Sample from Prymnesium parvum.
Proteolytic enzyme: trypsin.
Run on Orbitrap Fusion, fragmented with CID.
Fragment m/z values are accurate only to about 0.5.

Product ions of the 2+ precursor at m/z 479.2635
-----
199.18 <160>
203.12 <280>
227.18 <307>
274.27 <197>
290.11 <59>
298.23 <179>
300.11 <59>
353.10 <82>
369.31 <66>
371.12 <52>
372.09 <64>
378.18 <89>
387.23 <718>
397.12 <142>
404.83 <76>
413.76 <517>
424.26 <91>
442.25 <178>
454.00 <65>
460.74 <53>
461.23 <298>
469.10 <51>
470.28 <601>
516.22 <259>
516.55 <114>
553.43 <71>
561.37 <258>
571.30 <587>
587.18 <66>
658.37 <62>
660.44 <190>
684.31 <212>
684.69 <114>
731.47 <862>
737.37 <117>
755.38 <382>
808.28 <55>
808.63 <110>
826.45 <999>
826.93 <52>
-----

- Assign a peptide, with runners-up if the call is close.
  {"EAVAAEIAAL": "near certain, 99%"}

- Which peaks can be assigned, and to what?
  y2 +AL 203.12; y3 +A 274.27; y4 +I 387.23; y5 +E 516.22; y6 +A 587.18; y7 +A 658.37; b3 +EAV 300.11; b4 +A 371.12; b5 +A 442.25; b6 +E 571.30; b7 +I 684.31; b8 +A 755.38; b9 +A 826.45; y4-18 369.31; b4-18 353.10; b5-18 424.26; b6-18 553.43; b8-18 737.37; b9-18 808.28; precursor-18^2 470.28

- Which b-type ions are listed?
  b3, b4, b5, b6, b7, b8 and b9.

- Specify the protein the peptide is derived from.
  Uncharacterized protein (AB1Y20_011275, A0AB34IP37), residues 353 to 362.

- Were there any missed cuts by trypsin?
  None present.

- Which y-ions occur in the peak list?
  y2, y3, y4, y5, y6 and y7.